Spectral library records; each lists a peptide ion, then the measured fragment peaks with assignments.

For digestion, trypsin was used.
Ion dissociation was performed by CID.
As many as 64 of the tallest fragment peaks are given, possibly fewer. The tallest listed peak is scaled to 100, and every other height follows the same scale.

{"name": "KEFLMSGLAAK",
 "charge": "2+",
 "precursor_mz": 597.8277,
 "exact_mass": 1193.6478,
 "msms": {"60.044": [7, "S immonium"], "84.080": [49, "K-NH3 immonium"], "86.095": [26, "L/I immonium"], "101.072": 22, "101.107": [56, "a1+"], "102.055": [38, "E immonium"], "104.052": [11, "M immonium"], "129.102": [100, "y1-H2O+"], "130.107": 12, "147.112": [45, "y1+"], "172.581": 5, "200.142": 11, "211.942": 8, "213.121": 7, "218.146": [15, "y2+"], "226.152": 24, "228.130": 9, "228.177": 14, "240.132": [50, "b2-H2O+"], "258.148": [35, "b2+"], "289.186": [31, "y3+"], "327.200": 5, "337.156": 11, "341.175": 12, "355.198": 7, "377.224": 11, "419.719": 25, "451.007": 9, "453.744": [7, "b8++"], "459.290": [13, "y5+"], "466.618": 5, "473.245": 10, "476.251": 31, "492.541": 11, "525.208": 9, "529.312": 7, "541.322": 14, "567.276": 5, "580.809": 7, "582.599": 12, "589.316": [67, "p-NH3++"], "599.527": 6, "599.618": 8, "627.924": 5, "634.297": 5, "649.351": 17, "653.236": 21, "673.294": 7, "677.362": [47, "y7+"], "683.194": 6, "702.345": 9, "717.223": 8, "758.387": 5, "774.835": 7, "790.452": [8, "y8+"], "895.476": 6, "906.472": [18, "b8+"], "908.398": 13, "918.059": 6, "937.517": [22, "y9+"], "977.509": [20, "b9+"], "1049.550": 11, "1066.563": [18, "y10+"], "1208.233": 7}}
Conf.: 99%